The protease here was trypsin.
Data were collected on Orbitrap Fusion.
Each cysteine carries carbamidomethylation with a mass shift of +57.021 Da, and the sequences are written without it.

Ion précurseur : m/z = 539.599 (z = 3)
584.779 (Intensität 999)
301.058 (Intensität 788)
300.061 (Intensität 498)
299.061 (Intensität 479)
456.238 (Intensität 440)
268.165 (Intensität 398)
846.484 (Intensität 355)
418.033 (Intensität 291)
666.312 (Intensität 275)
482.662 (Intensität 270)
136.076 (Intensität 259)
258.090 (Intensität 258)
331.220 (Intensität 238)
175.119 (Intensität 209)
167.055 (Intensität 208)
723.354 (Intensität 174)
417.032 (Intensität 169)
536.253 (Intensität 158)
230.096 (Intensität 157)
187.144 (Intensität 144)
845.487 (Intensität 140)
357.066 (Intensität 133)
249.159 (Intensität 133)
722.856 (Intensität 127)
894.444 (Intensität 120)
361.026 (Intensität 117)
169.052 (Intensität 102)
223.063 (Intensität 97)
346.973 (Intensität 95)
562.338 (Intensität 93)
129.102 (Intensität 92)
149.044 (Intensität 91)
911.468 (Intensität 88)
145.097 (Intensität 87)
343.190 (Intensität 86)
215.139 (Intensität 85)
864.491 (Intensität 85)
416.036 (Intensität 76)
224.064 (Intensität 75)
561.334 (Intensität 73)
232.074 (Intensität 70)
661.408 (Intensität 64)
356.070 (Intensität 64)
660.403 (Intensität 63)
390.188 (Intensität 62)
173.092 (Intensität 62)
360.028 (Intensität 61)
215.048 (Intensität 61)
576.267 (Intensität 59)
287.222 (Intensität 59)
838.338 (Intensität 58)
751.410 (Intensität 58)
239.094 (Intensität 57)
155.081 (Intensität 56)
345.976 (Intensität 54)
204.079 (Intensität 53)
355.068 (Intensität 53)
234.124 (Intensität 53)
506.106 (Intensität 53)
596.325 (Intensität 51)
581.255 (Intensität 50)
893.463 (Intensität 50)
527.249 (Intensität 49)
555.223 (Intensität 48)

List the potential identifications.
ATLYPCPEAPADRR - very high

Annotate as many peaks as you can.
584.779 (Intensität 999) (y10++)
301.058 (Intensität 788) (?)
300.061 (Intensität 498) (?)
299.061 (Intensität 479) (?)
456.238 (Intensität 440) (y8++)
268.165 (Intensität 398) (b3-H2O)
846.484 (Intensität 355) (?)
418.033 (Intensität 291) (?)
666.312 (Intensität 275) (y11++)
482.662 (Intensität 270) (?)
136.076 (Intensität 259) (immonium Y)
258.090 (Intensität 258) (?)
331.220 (Intensität 238) (y2)
175.119 (Intensität 209) (y1)
167.055 (Intensität 208) (?)
723.354 (Intensität 174) (y12++ iso1)
417.032 (Intensität 169) (?)
536.253 (Intensität 158) (y9++)
230.096 (Intensität 157) (?)
187.144 (Intensität 144) (?)
845.487 (Intensität 140) (?)
357.066 (Intensität 133) (?)
249.159 (Intensität 133) (?)
722.856 (Intensität 127) (y12++)
894.444 (Intensität 120) (y8-NH3)
361.026 (Intensität 117) (?)
169.052 (Intensität 102) (?)
223.063 (Intensität 97) (?)
346.973 (Intensität 95) (?)
562.338 (Intensität 93) (?)
129.102 (Intensität 92) (?)
149.044 (Intensität 91) (?)
911.468 (Intensität 88) (y8)
145.097 (Intensität 87) (a2)
343.190 (Intensität 86) (y6++)
215.139 (Intensität 85) (?)
864.491 (Intensität 85) (?)
416.036 (Intensität 76) (?)
224.064 (Intensität 75) (?)
561.334 (Intensität 73) (?)
232.074 (Intensität 70) (?)
661.408 (Intensität 64) (?)
356.070 (Intensität 64) (?)
660.403 (Intensität 63) (?)
390.188 (Intensität 62) (?)
173.092 (Intensität 62) (b2)
360.028 (Intensität 61) (?)
215.048 (Intensität 61) (?)
576.267 (Intensität 59) (y10-NH3++)
287.222 (Intensität 59) (?)
838.338 (Intensität 58) (?)
751.410 (Intensität 58) (?)
239.094 (Intensität 57) (?)
155.081 (Intensität 56) (b2-H2O)
345.976 (Intensität 54) (?)
204.079 (Intensität 53) (?)
355.068 (Intensität 53) (?)
234.124 (Intensität 53) (?)
506.106 (Intensität 53) (?)
596.325 (Intensität 51) (y5-H2O)
581.255 (Intensität 50) (int PEAPAD)
893.463 (Intensität 50) (y8-H2O)
527.249 (Intensität 49) (y9-H2O++)
555.223 (Intensität 48) (int PCPEA)

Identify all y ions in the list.
y1, y2, y6, y8, y9, y10, y11 and y12.